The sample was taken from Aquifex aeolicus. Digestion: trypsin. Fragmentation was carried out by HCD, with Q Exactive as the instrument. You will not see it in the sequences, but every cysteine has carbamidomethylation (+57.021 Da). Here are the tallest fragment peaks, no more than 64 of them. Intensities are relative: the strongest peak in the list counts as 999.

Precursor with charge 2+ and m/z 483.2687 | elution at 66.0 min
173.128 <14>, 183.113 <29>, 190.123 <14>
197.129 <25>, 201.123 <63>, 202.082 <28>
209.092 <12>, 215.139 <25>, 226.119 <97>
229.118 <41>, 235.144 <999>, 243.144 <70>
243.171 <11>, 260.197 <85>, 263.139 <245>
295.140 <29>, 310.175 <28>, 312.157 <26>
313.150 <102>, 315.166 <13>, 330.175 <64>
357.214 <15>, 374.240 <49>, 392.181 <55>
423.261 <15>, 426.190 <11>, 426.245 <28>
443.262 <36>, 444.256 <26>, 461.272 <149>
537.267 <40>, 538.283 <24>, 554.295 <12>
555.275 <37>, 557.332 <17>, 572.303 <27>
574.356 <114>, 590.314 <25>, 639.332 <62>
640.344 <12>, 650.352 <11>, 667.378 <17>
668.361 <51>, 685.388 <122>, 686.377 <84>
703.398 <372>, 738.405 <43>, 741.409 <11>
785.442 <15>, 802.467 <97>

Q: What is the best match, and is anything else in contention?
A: YVELSNKI
Confidence: 0.99

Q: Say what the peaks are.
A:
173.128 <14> int. LS-CO, 183.113 <29> int. LS-H2O, 190.123 <14> n/a
197.129 <25> n/a, 201.123 <63> int. LS, 202.082 <28> int. SN
209.092 <12> n/a, 215.139 <25> n/a, 226.119 <97> n/a
229.118 <41> n/a, 235.144 <999> a2, 243.144 <70> int. NK
243.171 <11> y2-NH3, 260.197 <85> y2, 263.139 <245> b2
295.140 <29> n/a, 310.175 <28> n/a, 312.157 <26> n/a
313.150 <102> n/a, 315.166 <13> int. LSN, 330.175 <64> int. SNK
357.214 <15> y3-NH3, 374.240 <49> y3, 392.181 <55> b3
423.261 <15> n/a, 426.190 <11> n/a, 426.245 <28> n/a
443.262 <36> y4-H2O, 444.256 <26> n/a, 461.272 <149> y4
537.267 <40> n/a, 538.283 <24> n/a, 554.295 <12> n/a
555.275 <37> n/a, 557.332 <17> y5-NH3, 572.303 <27> n/a
574.356 <114> y5, 590.314 <25> n/a, 639.332 <62> n/a
640.344 <12> n/a, 650.352 <11> n/a, 667.378 <17> n/a
668.361 <51> n/a, 685.388 <122> y6-H2O, 686.377 <84> y6-NH3
703.398 <372> y6, 738.405 <43> n/a, 741.409 <11> n/a
785.442 <15> y7-NH3, 802.467 <97> y7
Probably mixed in: EVVTDLYK, 2+, precursor 483.76. Ions: b2 229.118, y2 310.175, y3 423.261, y4 538.283, y5 639.332, y6 738.405